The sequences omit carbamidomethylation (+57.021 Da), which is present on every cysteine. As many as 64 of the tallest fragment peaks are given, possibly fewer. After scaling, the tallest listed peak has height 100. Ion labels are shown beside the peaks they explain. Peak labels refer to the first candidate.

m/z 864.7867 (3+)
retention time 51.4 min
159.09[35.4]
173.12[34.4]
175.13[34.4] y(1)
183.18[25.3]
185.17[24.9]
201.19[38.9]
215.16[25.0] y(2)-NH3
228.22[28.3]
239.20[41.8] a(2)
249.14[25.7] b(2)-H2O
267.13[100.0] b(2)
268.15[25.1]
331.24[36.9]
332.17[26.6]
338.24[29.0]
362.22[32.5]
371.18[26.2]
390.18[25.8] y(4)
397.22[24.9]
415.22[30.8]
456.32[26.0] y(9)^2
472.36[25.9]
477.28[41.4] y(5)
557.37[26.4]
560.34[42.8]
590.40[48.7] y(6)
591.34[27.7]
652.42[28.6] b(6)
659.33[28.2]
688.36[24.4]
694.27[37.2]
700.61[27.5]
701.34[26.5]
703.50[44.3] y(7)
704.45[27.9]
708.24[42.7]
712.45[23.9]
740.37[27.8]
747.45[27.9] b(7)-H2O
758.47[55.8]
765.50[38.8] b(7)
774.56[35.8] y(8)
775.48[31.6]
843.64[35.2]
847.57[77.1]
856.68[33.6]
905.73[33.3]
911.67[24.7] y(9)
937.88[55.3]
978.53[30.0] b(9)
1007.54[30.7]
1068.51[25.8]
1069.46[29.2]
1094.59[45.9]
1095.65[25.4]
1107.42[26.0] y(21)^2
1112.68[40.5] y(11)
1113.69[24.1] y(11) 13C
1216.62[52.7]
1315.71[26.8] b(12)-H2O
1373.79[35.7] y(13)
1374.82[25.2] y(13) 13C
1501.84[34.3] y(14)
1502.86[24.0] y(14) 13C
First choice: HEIGNTIVNIQNFSNHAIISSAGR
How sure: 0.99
Modifications: none
Chemical formula: C111H178N36O36
Calculated monoisotopic mass: 2591.3204 Da
Precursor error: +6.9 ppm
Share of listed intensity explained: 38%
Bond coverage: 15 of 23
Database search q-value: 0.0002
Species: Trypanosoma brucei
Order not shown by the fragments: H1-E2, G4-T6, V8-N9, N12-F13, S14-N15, S21-G23

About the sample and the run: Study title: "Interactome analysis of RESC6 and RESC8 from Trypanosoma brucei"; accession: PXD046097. Sample source (organism): Trypanosoma brucei. Biotin labelling (100 µM, 20 min), mitochondrial isolation, streptavidin bead pulldown, SDS-aided on-bead precipitation and trypsin digestion; nano-LC on a 65 cm CSH C18 column, Orbitrap Fusion Lumos, DDA with HCD and ion trap MS2. Digested with trypsin. Data were collected with HCD fragmentation on Orbitrap Fusion Lumos. Fragment masses are of low resolution, good to about 0.5 m/z.